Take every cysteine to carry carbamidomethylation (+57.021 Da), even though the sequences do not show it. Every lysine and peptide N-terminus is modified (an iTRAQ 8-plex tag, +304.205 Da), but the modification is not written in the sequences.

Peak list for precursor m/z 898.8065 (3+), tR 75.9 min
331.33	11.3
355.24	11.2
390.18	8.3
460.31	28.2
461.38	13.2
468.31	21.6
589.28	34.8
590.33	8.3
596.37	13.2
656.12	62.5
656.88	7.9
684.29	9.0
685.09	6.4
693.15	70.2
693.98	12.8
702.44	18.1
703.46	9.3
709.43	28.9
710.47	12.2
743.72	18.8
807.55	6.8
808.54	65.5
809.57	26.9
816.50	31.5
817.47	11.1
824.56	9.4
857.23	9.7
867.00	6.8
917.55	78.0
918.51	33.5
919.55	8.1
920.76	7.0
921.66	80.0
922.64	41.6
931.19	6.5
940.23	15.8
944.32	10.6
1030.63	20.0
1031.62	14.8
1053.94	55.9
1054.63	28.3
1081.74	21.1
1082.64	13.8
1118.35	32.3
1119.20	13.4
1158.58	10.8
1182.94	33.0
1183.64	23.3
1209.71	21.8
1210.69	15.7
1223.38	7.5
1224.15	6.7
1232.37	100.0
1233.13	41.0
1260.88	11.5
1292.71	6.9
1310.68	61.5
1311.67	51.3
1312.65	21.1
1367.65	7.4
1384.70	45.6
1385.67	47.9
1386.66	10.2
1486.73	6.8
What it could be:
- YGALVICQTPEQITNLEEVGR (0.99)
Molecular formula: C110[13C]7H192N31[15N]O38S
Error: -0.9 ppm
Share of listed intensity explained: 84%
Bond coverage: 18 of 20
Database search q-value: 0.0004
Source protein: Elongation factor Ts, mitochondrial (Tsfm, Q9QYU2)
Matched peaks:
331.33	11.3 <y(3)+>
355.24	11.2 <b(4)++>
390.18	8.3 <unassigned>
460.31	28.2 <y(4)+>
461.38	13.2 <unassigned>
468.31	21.6 <b(1)+>
589.28	34.8 <y(5)+>
590.33	8.3 <y(5)+ isotope>
596.37	13.2 <b(3)+>
656.12	62.5 <b(9)++>
656.88	7.9 <unassigned>
684.29	9.0 <unassigned>
685.09	6.4 <unassigned>
693.15	70.2 <y(12)++>
693.98	12.8 <unassigned>
702.44	18.1 <y(6)+>
703.46	9.3 <y(6)+ isotope>
709.43	28.9 <b(4)+>
710.47	12.2 <b(4)+ isotope>
743.72	18.8 <y(13)++>
807.55	6.8 <y(14)++>
808.54	65.5 <b(5)+>
809.57	26.9 <b(5)+ isotope>
816.50	31.5 <y(7)+>
817.47	11.1 <y(7)+ isotope>
824.56	9.4 <unassigned>
857.23	9.7 <unassigned>
867.00	6.8 <unassigned>
917.55	78.0 <y(8)+>
918.51	33.5 <y(8)+ isotope>
919.55	8.1 <unassigned>
920.76	7.0 <unassigned>
921.66	80.0 <b(6)+>
922.64	41.6 <b(6)+ isotope>
931.19	6.5 <b(14)-H2O++>
940.23	15.8 <b(14)++>
944.32	10.6 <y(16)++>
1030.63	20.0 <y(9)+>
1031.62	14.8 <y(9)+ isotope>
1053.94	55.9 <b(16)++>
1054.63	28.3 <unassigned>
1081.74	21.1 <b(7)+>
1082.64	13.8 <b(7)+ isotope>
1118.35	32.3 <b(17)++>
1119.20	13.4 <unassigned>
1158.58	10.8 <y(10)+>
1182.94	33.0 <b(18)++>
1183.64	23.3 <unassigned>
1209.71	21.8 <b(8)+>
1210.69	15.7 <b(8)+ isotope>
1223.38	7.5 <b(19)-H2O++>
1224.15	6.7 <unassigned>
1232.37	100.0 <b(19)++>
1233.13	41.0 <unassigned>
1260.88	11.5 <b(20)++>
1292.71	6.9 <b(9)-H2O+>
1310.68	61.5 <b(9)+>
1311.67	51.3 <b(9)+ isotope>
1312.65	21.1 <unassigned>
1367.65	7.4 <y(12)-NH3+>
1384.70	45.6 <y(12)+>
1385.67	47.9 <y(12)+ isotope>
1386.66	10.2 <unassigned>
1486.73	6.8 <unassigned>

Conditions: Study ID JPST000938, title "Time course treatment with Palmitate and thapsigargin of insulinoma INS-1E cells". The origin of the sample is Rattus rattus. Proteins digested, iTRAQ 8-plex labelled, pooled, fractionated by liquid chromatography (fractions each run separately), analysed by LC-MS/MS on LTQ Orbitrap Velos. Sample conditions: material: INS-1E insulinoma cells; strain: INS-1E. Enzymatic digestion was performed using trypsin. Instrument: LTQ Orbitrap Velos; fragmentation: CID. Fragments were measured at unit resolution, so match them within 0.5 m/z.